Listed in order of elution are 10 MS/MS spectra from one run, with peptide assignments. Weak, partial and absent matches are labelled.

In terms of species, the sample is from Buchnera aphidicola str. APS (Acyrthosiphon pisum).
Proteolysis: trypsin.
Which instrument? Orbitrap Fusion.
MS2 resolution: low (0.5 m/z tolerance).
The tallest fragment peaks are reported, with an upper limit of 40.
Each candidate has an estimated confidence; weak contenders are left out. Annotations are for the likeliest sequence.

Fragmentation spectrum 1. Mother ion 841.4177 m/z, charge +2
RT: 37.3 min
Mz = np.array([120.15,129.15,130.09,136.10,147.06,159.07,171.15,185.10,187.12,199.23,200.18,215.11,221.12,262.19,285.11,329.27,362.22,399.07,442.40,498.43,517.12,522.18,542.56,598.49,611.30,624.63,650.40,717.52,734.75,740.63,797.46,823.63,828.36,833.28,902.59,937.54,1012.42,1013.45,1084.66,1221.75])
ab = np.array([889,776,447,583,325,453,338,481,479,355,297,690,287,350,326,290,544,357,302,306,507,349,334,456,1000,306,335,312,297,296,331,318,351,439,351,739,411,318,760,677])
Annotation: 147.06 y1+ +K; 522.18 y5+; 650.40 y6+ +Q; 937.54 y9+ +SSI; 1084.66 y10+ +F; 1221.75 y11+ +H; 611.30 y11++; 734.75 y13++ +FV; 215.11 b2+ +DV; 362.22 b3+ +F; 598.49 b5+ +VH; 129.15 y1-H2O+; 187.12 a2+; 120.15 imm F
Shortlist:
1) DVFVHFSSIQGNGFK [99%]
Elemental formula: C78H112N20O22 | Share of listed intensity explained: 47%

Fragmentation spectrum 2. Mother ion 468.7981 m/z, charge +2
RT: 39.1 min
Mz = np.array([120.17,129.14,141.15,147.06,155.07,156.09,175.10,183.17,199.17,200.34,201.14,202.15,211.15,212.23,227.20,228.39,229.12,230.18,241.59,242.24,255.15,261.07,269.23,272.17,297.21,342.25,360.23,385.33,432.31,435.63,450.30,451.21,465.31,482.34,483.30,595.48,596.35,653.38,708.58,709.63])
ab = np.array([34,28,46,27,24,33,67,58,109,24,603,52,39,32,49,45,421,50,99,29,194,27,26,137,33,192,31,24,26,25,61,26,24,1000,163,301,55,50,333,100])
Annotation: 175.10 y1+ +R; 272.17 y2+ +P; 385.33 y3+ +I; 482.34 y4+ +P; 241.59 y4++; 595.48 y5+ +I; 708.58 y6+ +I; 229.12 b2+ +DI; 342.25 b3+ +I; 255.15 y2-NH3+; 465.31 y4-NH3+; 211.15 b2-H2O+; 201.14 a2+; 483.30 y4+ iso1; 596.35 y5+ iso1; 709.63 y6+ iso1
Shortlist:
1) DIIIPIPR [99%]
Elemental formula: C44H77N11O11 | Share of listed intensity explained: 80%

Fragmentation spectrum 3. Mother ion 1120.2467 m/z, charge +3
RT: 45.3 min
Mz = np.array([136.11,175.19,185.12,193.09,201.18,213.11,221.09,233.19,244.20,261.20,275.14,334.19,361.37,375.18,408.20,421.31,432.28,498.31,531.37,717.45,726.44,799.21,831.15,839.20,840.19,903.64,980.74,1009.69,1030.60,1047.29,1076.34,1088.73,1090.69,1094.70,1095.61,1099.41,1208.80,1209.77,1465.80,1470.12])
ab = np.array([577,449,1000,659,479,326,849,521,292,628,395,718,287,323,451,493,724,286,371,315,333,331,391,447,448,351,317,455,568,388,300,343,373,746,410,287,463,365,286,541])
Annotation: 275.14 y2+ +KK; 361.37 y6++; 1094.70 y9+ +PYI; 1208.80 y10+ +N; 840.19 y14++; 1088.73 y19++; 1470.12 y25++; 1009.69 y26+++ +S; 1047.29 y27+++ +L; 221.09 b2+ +GY; 334.19 b3+ +L; 421.31 b4+ +S; 1076.34 b19++; 193.09 a2+; 136.11 imm Y; 1095.61 y9+ iso1
Shortlist:
1) GYLSPYFINKPETGIVELENPYILM[Oxidation]ADKK [90%]
Elemental formula: C156H240N34O46S | Share of listed intensity explained: 44%

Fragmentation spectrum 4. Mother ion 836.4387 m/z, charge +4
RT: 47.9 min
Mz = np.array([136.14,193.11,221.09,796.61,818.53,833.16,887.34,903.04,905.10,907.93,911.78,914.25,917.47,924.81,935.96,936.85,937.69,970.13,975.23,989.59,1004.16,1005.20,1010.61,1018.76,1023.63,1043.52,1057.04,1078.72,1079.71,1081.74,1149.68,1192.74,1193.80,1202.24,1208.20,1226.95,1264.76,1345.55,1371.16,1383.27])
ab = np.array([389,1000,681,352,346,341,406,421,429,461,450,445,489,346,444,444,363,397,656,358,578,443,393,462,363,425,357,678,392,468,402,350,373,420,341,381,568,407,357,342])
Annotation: 818.53 y7+; 1078.72 y9+ +PY; 1192.74 y10+ +N; 917.47 y16++; 975.23 y25+++; 1004.16 y26+++ +S; 221.09 b2+ +GY; 193.11 a2+; 136.14 imm Y; 1079.71 y9+ iso1
Shortlist:
1) GYLSPYFINKPETGIVELENPYILMADKK [90%]
Elemental formula: C156H240N34O45S | Share of listed intensity explained: 31%

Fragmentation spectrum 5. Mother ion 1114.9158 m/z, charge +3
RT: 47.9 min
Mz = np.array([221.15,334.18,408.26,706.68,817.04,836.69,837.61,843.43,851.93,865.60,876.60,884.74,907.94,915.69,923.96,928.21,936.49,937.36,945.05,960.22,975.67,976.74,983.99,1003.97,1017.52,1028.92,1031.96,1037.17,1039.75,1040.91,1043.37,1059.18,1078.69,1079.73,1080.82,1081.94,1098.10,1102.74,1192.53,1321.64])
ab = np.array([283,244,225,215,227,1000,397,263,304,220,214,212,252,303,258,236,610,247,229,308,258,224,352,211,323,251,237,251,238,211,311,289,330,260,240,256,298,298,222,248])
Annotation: 1078.69 y9+; 1192.53 y10+ +N; 1321.64 y11+ +E; 1031.96 y18++; 1003.97 y26+++; 221.15 b2+ +GY; 334.18 b3+ +L; 1079.73 y9+ iso1
Shortlist:
1) GYLSPYFINKPETGIVELENPYILMADKK [90%]
Elemental formula: C156H240N34O45S | Share of listed intensity explained: 18%

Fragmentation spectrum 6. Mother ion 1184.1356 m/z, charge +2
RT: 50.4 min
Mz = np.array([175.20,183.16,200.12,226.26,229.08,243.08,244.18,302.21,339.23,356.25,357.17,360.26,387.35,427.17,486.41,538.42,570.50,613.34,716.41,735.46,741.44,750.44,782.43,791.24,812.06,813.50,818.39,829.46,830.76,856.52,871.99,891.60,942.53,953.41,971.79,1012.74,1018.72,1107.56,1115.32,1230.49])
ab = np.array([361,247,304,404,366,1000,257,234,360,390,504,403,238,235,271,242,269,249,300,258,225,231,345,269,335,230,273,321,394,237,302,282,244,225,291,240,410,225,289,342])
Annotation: 175.20 y1+ +R; 360.26 y3+ +NA; 716.41 y6+ +QID; 829.46 y7+ +L; 942.53 y8+ +L; 735.46 y13++; 243.08 b2+ +NQ; 356.25 b3+ +I; 339.23 b3-NH3+
Shortlist:
1) NQILNLTTDNANILLQIDNAR [90%]
Elemental formula: C100H171N31O35 | Share of listed intensity explained: 29%

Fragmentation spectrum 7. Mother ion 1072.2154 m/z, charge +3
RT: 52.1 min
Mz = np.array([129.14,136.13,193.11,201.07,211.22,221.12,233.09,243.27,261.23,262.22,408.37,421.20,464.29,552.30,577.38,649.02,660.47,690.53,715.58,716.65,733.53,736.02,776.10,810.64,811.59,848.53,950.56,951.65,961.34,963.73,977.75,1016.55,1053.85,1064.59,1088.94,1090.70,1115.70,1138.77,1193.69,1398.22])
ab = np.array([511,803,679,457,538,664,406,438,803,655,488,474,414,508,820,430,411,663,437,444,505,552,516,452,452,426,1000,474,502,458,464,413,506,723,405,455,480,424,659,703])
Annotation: 262.22 y2+ +DK; 464.29 y4+ +MA; 577.38 y5+ +L; 690.53 y6+ +I; 950.56 y8+ +PY; 1064.59 y9+ +N; 1193.69 y10+ +E; 1016.55 y18++; 1398.22 y24++; 961.34 y25+++ +S; 221.12 b2+ +GY; 421.20 b4+ +LS; 129.14 y1-H2O+; 193.11 a2+; 136.13 imm Y; 951.65 y8+ iso1
Shortlist:
1) GYLSPYFINKPETGIVELENPYILMADK [90%]
Elemental formula: C150H228N32O44S | Share of listed intensity explained: 47%

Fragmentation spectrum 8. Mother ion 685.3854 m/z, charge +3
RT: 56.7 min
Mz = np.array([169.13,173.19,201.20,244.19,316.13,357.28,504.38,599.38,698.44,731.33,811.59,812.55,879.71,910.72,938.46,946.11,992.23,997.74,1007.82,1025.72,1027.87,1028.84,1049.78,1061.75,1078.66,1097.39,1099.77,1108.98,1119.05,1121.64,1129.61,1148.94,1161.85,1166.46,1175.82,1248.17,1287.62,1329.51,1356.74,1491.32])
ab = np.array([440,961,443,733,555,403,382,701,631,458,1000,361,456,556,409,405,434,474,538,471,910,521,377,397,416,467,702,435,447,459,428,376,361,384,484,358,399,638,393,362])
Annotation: 244.19 y2+ +PK; 357.28 y3+ +L; 599.38 y5+ +LE; 698.44 y6+ +V; 811.59 y7+ +L; 910.72 y8+ +V; 1007.82 y9+ +P; 504.38 y9++; 201.20 b2+ +SI; 316.13 b3+ +D; 1356.74 b12+; 173.19 a2+; 812.55 y7+ iso1
Shortlist:
1) SIDFVQIDEPVLVLELPK [99%]
Elemental formula: C96H156N20O29 | Share of listed intensity explained: 38%

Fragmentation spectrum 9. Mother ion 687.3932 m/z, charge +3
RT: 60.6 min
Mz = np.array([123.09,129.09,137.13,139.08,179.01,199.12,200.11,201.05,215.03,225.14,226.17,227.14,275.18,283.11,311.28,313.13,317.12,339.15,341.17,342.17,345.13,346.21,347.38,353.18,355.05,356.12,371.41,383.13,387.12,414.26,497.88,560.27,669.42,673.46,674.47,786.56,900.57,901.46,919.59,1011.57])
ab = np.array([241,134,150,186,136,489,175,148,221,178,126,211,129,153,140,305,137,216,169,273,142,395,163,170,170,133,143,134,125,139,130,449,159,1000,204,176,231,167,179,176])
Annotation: 275.18 y2+ +QK; 346.21 y3+ +A; 560.27 y5+ +TL; 673.46 y6+ +I; 786.56 y7+ +I; 900.57 y8+ +N; 227.14 b2+ +LL; 342.17 b3+ +D; 919.59 b8+; 129.09 y1-H2O+; 1011.57 y9-NH3+; 199.12 a2+; 674.47 y6+ iso1
Shortlist:
1) LLDFTSLELQNIITLAQK [99%]
Elemental formula: C94H158N22O29 | Share of listed intensity explained: 48%

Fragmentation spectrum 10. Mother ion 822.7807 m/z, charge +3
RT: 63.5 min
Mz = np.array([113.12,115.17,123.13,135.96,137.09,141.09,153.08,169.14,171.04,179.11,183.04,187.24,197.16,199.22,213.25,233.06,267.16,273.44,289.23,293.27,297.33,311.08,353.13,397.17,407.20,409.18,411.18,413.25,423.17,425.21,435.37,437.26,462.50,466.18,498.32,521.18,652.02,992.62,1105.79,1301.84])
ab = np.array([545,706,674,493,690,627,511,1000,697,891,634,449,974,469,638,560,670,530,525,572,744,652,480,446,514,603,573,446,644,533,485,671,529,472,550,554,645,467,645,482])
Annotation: 407.20 y3+ +LFK; 521.18 y4+ +N; 992.62 y8+; 1105.79 y9+ +I; 1301.84 y11+ +PV; 233.06 a2+; 135.96 imm Y
Shortlist:
1) FLYETNVGAGLPVIETLQNLFK [60%]
2) another sequence or form [40%]